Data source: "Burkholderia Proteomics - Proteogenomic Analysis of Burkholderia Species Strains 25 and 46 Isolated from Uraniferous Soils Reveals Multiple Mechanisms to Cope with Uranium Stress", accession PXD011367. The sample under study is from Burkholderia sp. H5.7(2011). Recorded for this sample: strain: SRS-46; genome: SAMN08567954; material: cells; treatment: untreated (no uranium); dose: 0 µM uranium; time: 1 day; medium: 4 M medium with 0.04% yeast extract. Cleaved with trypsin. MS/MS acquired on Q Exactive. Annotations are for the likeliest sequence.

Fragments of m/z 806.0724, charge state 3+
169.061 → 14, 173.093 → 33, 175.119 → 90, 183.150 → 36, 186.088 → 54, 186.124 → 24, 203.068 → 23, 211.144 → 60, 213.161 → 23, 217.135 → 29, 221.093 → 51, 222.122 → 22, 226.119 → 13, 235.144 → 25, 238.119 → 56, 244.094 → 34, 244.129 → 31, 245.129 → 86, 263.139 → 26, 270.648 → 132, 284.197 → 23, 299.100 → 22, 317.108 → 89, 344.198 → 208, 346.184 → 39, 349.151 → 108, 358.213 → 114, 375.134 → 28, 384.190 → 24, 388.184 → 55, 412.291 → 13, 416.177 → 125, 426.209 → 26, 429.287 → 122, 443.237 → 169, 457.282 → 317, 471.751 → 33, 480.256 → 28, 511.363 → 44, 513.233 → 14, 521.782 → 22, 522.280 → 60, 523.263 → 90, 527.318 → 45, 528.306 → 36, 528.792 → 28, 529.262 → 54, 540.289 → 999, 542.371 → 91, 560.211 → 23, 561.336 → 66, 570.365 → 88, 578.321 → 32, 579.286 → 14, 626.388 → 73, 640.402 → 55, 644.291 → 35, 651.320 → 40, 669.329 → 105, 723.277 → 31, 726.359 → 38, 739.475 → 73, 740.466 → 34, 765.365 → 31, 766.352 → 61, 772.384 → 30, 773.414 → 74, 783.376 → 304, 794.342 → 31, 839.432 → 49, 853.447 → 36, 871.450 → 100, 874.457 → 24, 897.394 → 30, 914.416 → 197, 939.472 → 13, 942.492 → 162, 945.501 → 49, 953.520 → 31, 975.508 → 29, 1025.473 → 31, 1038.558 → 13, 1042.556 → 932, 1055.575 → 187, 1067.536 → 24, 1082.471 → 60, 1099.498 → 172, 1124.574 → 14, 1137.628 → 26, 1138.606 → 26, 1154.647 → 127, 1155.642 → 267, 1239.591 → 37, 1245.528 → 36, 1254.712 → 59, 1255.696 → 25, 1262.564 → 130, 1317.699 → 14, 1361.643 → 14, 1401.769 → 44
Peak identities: y(1) (175.12) | int(GQ) (186.09) | b(2) (203.07) | int(VL) (213.16) | int(YG) (221.09) | y(4)^2 (222.12) | int(VY-CO) (235.14) | int(NE) (244.09) | int(DK) (244.13) | int(VY) (263.14) | y(5)^2 (270.65) | int(VAL) (284.20) | b(3)-H2O (299.10) | b(3) (317.11) | y(3) (346.18) | int(YGQ) (349.15) | int(MNE) (375.13) | a(4) (388.18) | int(KVAL) (412.29) | b(4) (416.18) | y(4)-NH3 (426.21) | y(4) (443.24) | b(9)^2 (471.75) | y(9)-NH3^2 (513.23) | y(5)-NH3 (523.26) | b(5) (529.26) | y(5) (540.29) | b(6) (644.29) | y(6)-H2O (651.32) | y(6) (669.33) | y(7)-H2O (765.37) | y(7)-NH3 (766.35) | b(7) (772.38) | y(7) (783.38) | b(8)-H2O (853.45) | b(8) (871.45) | y(8)-NH3 (897.39) | y(8) (914.42) | b(9) (942.49) | b(10)-NH3 (1038.56) | b(10) (1055.58) | y(10)-NH3 (1082.47) | y(10) (1099.50) | b(11)-NH3 (1137.63) | b(11) (1154.65) | y(11)-NH3 (1245.53) | y(11) (1262.56) | b(12) (1317.70) | y(12) (1361.64)
Peptide: DSNVLDKVALVYGQMNEPPGNR
Assignment confidence: 99%
PTMs: none; Molecular formula: C103H166N30O35S; Calculated monoisotopic mass: 2415.1853 Da; Matched intensity: 53%; Bond coverage: 18 of 21; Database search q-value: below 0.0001; Residues whose order the peaks leave open: D1-S2, G13-Q14, G20-N21